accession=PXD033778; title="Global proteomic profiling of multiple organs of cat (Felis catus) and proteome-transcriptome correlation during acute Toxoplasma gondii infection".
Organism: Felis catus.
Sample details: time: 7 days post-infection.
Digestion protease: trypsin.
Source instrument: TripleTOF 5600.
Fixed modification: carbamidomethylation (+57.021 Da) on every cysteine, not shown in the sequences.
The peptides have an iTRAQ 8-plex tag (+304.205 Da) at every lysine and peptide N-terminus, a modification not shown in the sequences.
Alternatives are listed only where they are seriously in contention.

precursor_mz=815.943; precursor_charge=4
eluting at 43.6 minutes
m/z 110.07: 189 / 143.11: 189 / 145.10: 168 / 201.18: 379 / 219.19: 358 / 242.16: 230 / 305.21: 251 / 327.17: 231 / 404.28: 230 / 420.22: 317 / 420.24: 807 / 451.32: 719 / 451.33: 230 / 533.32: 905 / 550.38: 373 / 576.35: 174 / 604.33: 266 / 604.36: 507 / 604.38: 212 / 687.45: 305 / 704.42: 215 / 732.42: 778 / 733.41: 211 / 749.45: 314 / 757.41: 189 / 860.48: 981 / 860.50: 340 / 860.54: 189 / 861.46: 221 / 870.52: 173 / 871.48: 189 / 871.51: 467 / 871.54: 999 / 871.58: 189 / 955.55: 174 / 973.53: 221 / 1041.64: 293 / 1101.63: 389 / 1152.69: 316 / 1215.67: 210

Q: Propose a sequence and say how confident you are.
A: DIAQQLQNTCASLGSSIQGLPSHVK
Assignment confidence: 99%
Competing matches: -

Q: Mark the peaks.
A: 451.32 = y1 | 550.38 = y2 | 687.45 = y3 | 871.54 = y5 | 1041.64 = y7 | 420.24 = b1 | 533.32 = b2 | 604.36 = b3 | 732.42 = b4 | 860.48 = b5 | 1101.63 = b7 | 1215.67 = b8 | 576.35 = y8-H2O++ | 955.55 = b6-H2O | 110.07 = immonium H | 305.21 = tag ion

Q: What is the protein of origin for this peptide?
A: Perilipin (PLIN3, A0ABI8AS21), residues 342 to 366.